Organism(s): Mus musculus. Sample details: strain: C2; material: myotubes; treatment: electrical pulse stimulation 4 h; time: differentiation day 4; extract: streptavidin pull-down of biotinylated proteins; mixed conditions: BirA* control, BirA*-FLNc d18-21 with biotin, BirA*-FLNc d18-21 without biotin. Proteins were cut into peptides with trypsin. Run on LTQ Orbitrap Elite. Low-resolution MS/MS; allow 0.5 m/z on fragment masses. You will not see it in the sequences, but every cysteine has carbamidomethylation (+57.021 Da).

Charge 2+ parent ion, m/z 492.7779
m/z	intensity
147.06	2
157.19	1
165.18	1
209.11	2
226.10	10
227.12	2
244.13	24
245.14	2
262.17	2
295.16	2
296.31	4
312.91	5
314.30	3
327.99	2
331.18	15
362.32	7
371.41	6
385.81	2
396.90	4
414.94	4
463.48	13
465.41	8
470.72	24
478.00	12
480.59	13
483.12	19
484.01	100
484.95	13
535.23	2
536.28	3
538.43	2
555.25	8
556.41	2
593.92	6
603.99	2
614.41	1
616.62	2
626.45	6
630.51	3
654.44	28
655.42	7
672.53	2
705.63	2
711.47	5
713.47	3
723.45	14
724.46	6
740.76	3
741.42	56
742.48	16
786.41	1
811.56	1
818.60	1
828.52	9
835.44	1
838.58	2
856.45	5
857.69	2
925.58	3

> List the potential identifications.
RPTEAVSPK, firm

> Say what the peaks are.
147.06 → y1 +K
244.13 → y2 +P
331.18 → y3 +S
828.52 → y8
414.94 → y8^2
555.25 → b5
654.44 → b6 +V
741.42 → b7 +S
723.45 → b7-H2O
226.10 → y2-H2O or a2
484.01 → precursor-H2O^2
556.41 → b5 M+1
655.42 → b6 M+1
742.48 → b7 M+1